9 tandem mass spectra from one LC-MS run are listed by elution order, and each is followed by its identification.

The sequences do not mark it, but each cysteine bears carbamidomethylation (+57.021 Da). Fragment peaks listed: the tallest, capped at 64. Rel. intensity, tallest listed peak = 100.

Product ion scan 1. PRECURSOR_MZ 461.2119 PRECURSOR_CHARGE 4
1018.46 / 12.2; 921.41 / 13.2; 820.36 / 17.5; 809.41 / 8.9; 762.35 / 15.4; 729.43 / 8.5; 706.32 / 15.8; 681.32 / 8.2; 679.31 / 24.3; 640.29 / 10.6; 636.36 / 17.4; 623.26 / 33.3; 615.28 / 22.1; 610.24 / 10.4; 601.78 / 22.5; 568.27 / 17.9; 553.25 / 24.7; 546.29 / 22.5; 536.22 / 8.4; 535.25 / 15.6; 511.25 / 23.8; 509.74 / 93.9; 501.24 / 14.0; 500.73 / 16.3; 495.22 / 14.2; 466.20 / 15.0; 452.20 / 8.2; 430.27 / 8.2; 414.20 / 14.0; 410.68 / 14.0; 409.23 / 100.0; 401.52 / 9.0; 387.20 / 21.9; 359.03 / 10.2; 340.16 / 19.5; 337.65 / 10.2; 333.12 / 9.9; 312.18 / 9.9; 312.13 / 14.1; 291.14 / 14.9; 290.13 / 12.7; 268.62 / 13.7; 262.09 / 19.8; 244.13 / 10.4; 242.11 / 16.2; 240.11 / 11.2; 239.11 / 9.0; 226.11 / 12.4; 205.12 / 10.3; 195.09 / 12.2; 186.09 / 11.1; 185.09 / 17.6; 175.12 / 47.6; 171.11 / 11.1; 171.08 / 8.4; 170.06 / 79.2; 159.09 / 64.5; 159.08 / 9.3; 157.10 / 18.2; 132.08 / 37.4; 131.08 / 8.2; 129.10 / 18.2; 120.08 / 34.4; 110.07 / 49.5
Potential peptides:
#1 WATHGSPSPTNCHPHR (99%)
Modifications: only the fixed ones; Elemental formula: C78H112N28O23S; Share of listed intensity explained: 51%; Bonds covered: 10 of 15; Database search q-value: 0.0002; Taxon: Phaffia rhodozyma
Peak identities:
mz,ion
409.23,y3
509.74,y8++
159.09,Imm-W
110.07,Imm-H
175.12,y1
553.25,b5
601.78,y10++
546.29,y4
340.16,y8+++
157.10,internal-SP-CO
185.09,internal-SP
820.36,y6
500.73,y8-H2O++
242.11,internal-GSP
706.32,y5
495.22,y13+++
410.68,y6++
921.41,precursor++
195.09,internal-HG
1018.46,y8
640.29,b6
610.24,internal-PTNCH
205.12,y3++
312.18,y2
239.11,internal-TH
401.52,y10+++

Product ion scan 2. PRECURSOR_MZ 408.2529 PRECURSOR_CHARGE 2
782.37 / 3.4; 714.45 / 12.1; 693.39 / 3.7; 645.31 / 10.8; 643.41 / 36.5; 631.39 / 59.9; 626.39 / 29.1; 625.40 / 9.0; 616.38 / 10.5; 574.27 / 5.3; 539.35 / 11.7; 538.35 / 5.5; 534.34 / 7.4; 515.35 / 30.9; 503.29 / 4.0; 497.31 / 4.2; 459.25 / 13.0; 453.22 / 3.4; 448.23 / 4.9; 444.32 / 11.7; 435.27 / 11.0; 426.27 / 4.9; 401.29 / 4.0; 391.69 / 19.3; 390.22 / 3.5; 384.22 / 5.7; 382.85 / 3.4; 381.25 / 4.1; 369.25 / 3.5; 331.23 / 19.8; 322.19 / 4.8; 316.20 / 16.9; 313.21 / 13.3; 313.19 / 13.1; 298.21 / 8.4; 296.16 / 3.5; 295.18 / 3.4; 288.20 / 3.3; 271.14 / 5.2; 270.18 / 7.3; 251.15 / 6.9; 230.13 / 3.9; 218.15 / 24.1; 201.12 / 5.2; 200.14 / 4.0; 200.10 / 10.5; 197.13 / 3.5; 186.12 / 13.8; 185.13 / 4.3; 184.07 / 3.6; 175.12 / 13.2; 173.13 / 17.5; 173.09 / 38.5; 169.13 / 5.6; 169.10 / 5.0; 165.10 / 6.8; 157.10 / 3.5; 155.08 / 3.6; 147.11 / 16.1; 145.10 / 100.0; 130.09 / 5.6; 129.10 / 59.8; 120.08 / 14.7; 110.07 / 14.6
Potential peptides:
#1 TAQALLAK (99%)
Modifications: none; Elemental formula: C36H66N10O11; Share of listed intensity explained: 55%; Bonds covered: 7 of 7; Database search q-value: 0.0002; Taxon: Phaffia rhodozyma
Peak identities:
mz,ion
145.10,a2
129.10,y1-H2O
173.09,b2
643.41,y6
515.35,y5
626.39,y6-NH3
218.15,y2
331.23,y3
147.11,y1
313.19,internal-QAL
714.45,y7
444.32,y4
200.10,internal-AQ
298.21,internal-ALL
384.22,internal-AQAL
130.09,y1-NH3
201.12,y2-NH3
271.14,internal-AQA
426.27,internal-QALL
185.13,internal-AL
200.14,y2-H2O
155.08,b2-H2O
369.25,internal-ALLA

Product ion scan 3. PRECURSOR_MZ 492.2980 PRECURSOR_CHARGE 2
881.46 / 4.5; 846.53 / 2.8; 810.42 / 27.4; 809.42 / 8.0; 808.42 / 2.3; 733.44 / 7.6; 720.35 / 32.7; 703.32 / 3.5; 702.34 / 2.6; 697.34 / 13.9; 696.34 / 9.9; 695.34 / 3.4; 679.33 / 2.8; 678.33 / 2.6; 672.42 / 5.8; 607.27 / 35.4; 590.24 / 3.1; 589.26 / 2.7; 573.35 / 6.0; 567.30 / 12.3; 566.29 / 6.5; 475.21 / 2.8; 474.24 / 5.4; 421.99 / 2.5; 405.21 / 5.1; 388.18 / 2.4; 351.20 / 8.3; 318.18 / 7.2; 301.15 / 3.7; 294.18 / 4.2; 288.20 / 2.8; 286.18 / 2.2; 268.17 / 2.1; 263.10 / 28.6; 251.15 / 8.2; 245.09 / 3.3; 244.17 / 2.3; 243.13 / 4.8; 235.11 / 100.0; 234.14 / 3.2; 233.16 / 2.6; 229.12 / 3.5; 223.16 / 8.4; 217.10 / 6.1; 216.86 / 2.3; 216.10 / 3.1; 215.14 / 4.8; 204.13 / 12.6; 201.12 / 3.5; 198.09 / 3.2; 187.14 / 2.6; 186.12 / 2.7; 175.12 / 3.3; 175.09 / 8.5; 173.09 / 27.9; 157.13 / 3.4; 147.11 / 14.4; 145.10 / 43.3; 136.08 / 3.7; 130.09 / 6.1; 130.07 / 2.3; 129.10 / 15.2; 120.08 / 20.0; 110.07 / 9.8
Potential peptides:
#1 HLTVVSLSK (90%)
Modifications: none; Elemental formula: C44H78N12O13; Share of listed intensity explained: 12%; Bonds covered: 4 of 8; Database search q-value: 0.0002; Taxon: Phaffia rhodozyma
Peak identities:
mz,ion
129.10,y1-H2O
147.11,y1
110.07,Imm-H
223.16,a2
251.15,b2
733.44,y7
130.09,y1-NH3
234.14,y2
846.53,y8
Probable second peptide in the scan: TALESQFGK, charge 2, m/z 490.76; its peaks: b2 173.09, y2 204.13, b3 286.18, y3 351.20, y5 566.29, y6 695.34, y7 808.42

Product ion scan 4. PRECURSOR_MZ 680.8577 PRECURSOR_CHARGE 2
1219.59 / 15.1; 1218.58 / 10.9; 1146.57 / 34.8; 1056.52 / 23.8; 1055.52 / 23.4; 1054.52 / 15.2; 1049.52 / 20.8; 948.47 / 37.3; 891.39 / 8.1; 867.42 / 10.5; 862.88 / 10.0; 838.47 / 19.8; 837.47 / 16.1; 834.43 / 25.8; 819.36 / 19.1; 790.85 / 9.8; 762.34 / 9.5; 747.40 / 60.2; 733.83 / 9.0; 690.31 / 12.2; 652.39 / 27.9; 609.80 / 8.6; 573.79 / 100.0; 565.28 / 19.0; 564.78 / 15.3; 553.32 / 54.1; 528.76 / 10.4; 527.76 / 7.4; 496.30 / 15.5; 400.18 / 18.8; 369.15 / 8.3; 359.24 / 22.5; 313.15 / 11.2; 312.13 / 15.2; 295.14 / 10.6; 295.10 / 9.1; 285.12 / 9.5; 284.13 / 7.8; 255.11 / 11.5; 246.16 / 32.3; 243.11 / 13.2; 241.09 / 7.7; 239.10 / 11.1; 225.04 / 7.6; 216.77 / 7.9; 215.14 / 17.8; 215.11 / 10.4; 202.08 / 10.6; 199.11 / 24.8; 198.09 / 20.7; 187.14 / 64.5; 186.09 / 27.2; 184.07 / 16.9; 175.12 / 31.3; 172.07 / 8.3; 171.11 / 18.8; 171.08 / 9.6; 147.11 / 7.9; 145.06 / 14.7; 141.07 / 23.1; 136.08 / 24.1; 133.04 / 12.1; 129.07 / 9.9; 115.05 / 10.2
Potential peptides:
#1 TLPTNSPSTSSIR (99%)
Modifications: none; Elemental formula: C56H97N17O22; Share of listed intensity explained: 38%; Bonds covered: 6 of 12; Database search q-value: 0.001; Taxon: Phaffia rhodozyma
Peak identities:
mz,ion
573.79,y11++
187.14,a2
747.40,y7
948.47,y9
1146.57,y11
175.12,y1
834.43,y8
1049.52,y10
565.28,y11-NH3++
400.18,internal-PTNS
215.14,b2
564.78,y11-H2O++
313.15,internal-PTN
295.14,internal-PTN-H2O

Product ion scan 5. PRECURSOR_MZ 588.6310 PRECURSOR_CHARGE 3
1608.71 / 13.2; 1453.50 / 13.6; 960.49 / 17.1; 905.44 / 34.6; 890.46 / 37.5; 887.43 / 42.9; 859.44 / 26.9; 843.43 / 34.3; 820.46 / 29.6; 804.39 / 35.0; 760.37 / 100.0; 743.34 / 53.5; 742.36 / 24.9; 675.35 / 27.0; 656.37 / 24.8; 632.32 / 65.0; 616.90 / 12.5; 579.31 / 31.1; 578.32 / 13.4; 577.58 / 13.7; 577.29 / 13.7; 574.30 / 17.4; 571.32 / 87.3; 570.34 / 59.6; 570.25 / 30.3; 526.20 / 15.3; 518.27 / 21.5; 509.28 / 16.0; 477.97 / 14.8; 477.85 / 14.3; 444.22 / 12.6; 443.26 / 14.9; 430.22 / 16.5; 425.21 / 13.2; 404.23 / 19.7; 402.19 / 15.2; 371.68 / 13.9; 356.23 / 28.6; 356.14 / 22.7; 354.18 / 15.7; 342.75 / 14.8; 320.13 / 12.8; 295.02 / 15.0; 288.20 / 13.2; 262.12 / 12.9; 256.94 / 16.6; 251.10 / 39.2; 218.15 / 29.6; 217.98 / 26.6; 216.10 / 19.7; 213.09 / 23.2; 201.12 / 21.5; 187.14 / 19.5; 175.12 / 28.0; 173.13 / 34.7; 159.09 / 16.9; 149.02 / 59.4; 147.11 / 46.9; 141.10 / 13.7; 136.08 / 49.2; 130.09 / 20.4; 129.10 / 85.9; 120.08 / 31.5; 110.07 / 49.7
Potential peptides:
#1 K[+114.0429]ISMTETVQNNWAK (99%)
Modifications: a diglycine remnant of ubiquitin on K1; Elemental formula: C75H122N22O25S; Share of listed intensity explained: 39%; Bonds covered: 12 of 13; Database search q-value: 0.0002; Taxon: Phaffia rhodozyma
Peak identities:
mz,ion
760.37,y6
129.10,y1-H2O
632.32,y5
147.11,y1
887.43,b7-H2O
804.39,b6
905.44,b7
218.15,y2
356.23,b2
675.35,b5
859.44,y7
201.12,y2-NH3
518.27,y4
130.09,y1-NH3
404.23,y3
574.30,b4
960.49,y8
159.09,Imm-W
430.22,y7++
443.26,b3
320.13,internal-SMT
444.22,b7-H2O++

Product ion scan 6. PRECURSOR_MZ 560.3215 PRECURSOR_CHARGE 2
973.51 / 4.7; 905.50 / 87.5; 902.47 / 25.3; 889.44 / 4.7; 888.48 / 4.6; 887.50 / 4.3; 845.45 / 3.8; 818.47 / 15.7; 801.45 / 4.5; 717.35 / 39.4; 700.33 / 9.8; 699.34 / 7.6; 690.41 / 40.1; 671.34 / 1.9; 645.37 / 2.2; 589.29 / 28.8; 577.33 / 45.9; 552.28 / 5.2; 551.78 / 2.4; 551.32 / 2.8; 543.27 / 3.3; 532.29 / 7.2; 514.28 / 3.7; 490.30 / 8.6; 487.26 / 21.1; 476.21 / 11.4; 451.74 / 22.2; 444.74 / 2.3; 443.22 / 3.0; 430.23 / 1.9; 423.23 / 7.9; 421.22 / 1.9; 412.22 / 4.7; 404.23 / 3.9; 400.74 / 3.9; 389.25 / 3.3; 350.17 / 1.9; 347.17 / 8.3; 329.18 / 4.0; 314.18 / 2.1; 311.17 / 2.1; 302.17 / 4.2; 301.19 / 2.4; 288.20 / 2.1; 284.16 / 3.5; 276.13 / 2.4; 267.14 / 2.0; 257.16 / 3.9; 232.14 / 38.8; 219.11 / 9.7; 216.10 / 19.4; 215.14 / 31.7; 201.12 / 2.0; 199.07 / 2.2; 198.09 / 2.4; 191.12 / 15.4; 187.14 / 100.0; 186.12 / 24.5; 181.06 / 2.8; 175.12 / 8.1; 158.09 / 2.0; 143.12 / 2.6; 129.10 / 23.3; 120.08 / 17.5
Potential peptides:
#1 TLSQLSTTLR (99%)
Modifications: none; Elemental formula: C47H86N14O17; Share of listed intensity explained: 52%; Bonds covered: 8 of 9; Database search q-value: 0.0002; Taxon: Phaffia rhodozyma
Peak identities:
mz,ion
187.14,a2
905.50,y8
577.33,y5
690.41,y6
215.14,b2
216.10,internal-SQ
818.47,y7
490.30,y4
175.12,y1
412.22,b4-H2O
888.48,y8-NH3
801.45,y7-NH3
887.50,y8-H2O
302.17,b3
329.18,internal-LSQ
400.74,y7-H2O++
284.16,b3-H2O
389.25,y3
551.32,precursor-H2O++
198.09,internal-SQ-H2O
444.74,y8-NH3++
311.17,internal-LSQ-H2O
288.20,y2
201.12,internal-LS
158.09,y1-NH3
430.23,b4

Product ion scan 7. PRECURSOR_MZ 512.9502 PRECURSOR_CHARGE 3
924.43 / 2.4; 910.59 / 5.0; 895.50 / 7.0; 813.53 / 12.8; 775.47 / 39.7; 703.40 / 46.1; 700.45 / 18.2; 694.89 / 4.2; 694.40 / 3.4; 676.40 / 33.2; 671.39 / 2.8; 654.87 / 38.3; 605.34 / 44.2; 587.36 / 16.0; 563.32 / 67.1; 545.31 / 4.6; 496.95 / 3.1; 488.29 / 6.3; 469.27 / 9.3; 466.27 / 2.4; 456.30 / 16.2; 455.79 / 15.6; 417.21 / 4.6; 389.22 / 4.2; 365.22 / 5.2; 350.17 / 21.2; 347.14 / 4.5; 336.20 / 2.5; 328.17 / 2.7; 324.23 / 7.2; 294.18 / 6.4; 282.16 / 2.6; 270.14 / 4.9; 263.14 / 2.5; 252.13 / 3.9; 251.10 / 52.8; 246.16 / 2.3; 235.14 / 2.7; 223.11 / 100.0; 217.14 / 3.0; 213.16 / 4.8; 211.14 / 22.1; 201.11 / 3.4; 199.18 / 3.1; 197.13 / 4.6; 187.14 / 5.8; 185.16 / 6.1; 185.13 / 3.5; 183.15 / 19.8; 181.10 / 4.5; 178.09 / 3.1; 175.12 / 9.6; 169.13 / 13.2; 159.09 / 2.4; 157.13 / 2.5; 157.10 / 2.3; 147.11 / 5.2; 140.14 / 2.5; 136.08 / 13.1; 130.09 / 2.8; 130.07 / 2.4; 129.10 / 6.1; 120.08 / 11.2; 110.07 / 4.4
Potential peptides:
#1 MPVGTRPYLYLAR (99%)
Modifications: none; Elemental formula: C71H113N19O17S; Share of listed intensity explained: 23%; Bonds covered: 6 of 12; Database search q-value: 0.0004; Taxon: Phaffia rhodozyma
Peak identities:
mz,ion
703.40,y12++
605.34,y10++
654.87,y11++
136.08,Imm-Y
175.12,y1
469.27,y12+++
895.50,y7
694.89,y12-NH3++
201.11,a2
694.40,y12-H2O++
328.17,b3
246.16,y2
Probable second peptide in the scan: SYVIPTAFK, charge 2, m/z 513.29; its peaks: y1 147.11, b2 251.10, y2 294.18, b3 350.17, y3 365.22, y4 466.27, y5 563.32, y6 676.40, y7 775.47

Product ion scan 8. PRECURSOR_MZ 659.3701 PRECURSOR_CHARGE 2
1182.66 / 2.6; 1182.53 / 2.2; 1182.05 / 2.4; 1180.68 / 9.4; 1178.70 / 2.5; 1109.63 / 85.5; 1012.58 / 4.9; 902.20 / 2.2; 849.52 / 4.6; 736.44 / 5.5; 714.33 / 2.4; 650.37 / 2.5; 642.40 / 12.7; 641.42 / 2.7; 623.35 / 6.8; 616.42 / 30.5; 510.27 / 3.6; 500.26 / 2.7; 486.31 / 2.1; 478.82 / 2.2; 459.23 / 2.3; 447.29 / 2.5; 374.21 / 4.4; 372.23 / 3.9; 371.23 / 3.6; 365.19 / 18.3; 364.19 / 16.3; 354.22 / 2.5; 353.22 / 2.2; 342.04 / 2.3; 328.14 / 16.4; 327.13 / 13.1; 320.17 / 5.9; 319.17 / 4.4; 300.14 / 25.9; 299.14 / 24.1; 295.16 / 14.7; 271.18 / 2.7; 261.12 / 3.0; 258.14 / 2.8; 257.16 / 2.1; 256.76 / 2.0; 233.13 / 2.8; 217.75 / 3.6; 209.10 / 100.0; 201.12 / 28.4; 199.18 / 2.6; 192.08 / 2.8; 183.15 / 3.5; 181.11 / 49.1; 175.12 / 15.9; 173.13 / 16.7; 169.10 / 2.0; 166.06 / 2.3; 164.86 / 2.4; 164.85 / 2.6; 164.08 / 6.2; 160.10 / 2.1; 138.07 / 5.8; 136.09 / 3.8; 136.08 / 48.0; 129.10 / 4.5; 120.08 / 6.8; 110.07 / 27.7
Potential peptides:
#1 HAPYLLLAYTR (99%)
Modifications: none; Elemental formula: C63H96N16O15; Share of listed intensity explained: 53%; Bonds covered: 8 of 10; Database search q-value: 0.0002; Taxon: Phaffia rhodozyma
Peak identities:
mz,ion
209.10,b2
1109.63,y9
181.11,a2
136.08,Imm-Y
110.07,Imm-H
175.12,y1
1180.68,y10
623.35,y5
736.44,y6
1012.58,y8
849.52,y7
374.21,internal-PYL
510.27,y4
261.12,internal-PY
233.13,internal-PY-CO
650.37,precursor-H2O++
169.10,internal-AP

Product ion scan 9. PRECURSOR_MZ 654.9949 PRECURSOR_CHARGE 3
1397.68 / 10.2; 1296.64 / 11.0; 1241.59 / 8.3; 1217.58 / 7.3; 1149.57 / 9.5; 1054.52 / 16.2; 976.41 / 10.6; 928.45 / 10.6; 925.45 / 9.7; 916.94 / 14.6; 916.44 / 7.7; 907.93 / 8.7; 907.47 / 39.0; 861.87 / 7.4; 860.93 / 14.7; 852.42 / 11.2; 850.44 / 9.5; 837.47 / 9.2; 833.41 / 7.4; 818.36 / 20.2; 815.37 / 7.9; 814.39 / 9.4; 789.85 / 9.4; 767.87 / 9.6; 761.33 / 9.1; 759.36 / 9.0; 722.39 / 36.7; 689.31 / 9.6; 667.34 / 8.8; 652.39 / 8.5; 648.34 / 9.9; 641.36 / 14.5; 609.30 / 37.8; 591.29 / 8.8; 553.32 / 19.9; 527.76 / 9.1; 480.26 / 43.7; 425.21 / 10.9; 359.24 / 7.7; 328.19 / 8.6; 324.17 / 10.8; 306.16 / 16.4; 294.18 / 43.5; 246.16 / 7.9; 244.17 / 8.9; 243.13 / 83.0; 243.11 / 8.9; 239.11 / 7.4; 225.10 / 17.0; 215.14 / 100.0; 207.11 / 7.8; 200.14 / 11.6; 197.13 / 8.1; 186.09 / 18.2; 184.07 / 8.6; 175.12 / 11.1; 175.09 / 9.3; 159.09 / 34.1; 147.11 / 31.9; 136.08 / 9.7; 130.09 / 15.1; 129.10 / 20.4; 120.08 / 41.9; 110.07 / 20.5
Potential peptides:
#1 IEVSHTFNQGQIEWFK (99%)
Modifications: none; Elemental formula: C91H131N23O26; Share of listed intensity explained: 70%; Bonds covered: 14 of 15; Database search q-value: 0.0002; Taxon: Phaffia rhodozyma
Peak identities:
mz,ion
215.14,a2
243.13,b2
480.26,y3
294.18,y2
120.08,Imm-F
907.47,y7
609.30,y4
722.39,y5
159.09,Imm-W
147.11,y1
110.07,Imm-H
129.10,y1-H2O
225.10,internal-SH
130.09,y1-NH3
860.93,y14++
916.94,y15-NH3++
852.42,y14-NH3++
1296.64,y10
425.21,internal-VSHT
324.17,internal-VSH
928.45,b8
1397.68,y11
925.45,y15++
767.87,y12++
1149.57,y9
850.44,y6
759.36,y12-NH3++
591.29,y4-H2O
667.34,b6
1241.59,b11
916.44,y15-H2O++
239.11,internal-HT
833.41,y6-NH3
Probable second peptide in the scan: GGAGSGGGSCYGCGQVGHLAR, charge 3, m/z 655.62; its peaks: y1 175.12, b3 186.09, b4 243.11, y2 246.16, y3 359.24, y5 553.32, y6 652.39, y8 837.47, y10 1054.52, y11 1217.58

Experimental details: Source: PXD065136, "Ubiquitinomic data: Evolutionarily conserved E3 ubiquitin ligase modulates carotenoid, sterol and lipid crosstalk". The sample comes from Phaffia rhodozyma. Conditions of this sample: strain: CBS 6938; genotype: wild type; material: cells; time: 12 h culture; extract: K-ε-GG ubiquitin remnant peptide enrichment. The peptides come from proteins digested with trypsin. The instrument in this experiment was Q Exactive HF-X; ions were fragmented by HCD.